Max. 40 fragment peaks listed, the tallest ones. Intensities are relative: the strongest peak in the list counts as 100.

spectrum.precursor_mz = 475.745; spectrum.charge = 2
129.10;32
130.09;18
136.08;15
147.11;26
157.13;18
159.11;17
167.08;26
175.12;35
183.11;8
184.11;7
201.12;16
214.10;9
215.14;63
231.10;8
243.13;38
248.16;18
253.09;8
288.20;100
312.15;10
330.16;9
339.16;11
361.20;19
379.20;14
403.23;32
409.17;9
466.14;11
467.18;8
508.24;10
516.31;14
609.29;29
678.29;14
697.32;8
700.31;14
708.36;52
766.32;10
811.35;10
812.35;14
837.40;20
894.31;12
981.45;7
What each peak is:
147.11  y1
248.16  y2
379.20  y3
508.24  y4
609.29  y5
708.36  y6
837.40  y7
243.13  b2
129.10  y1-H2O
130.09  y1-NH3
215.14  a2
312.15  int(EVT-H2O)
330.16  int(EVT)
Candidate: LEVTEMTK 99%
Chemical formula: C40H71N9O15S | Calculated monoisotopic mass: 949.4790 Da | Intensity explained: 42% | Backbone bonds with an ion: 7 of 7 | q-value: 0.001 | From protein: Titin (Ttn, A2ASS6) | Residues the ladder does not order: none

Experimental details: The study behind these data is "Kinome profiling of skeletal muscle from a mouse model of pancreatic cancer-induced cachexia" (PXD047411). Taxonomy: Mus musculus. Sample conditions: strain: C57BL/6J; material: quadriceps muscle; extract: multiplexed kinase inhibitor bead enrichment. The proteins underwent trypsin digestion. Spectra were recorded on Q Exactive HF using HCD fragmentation.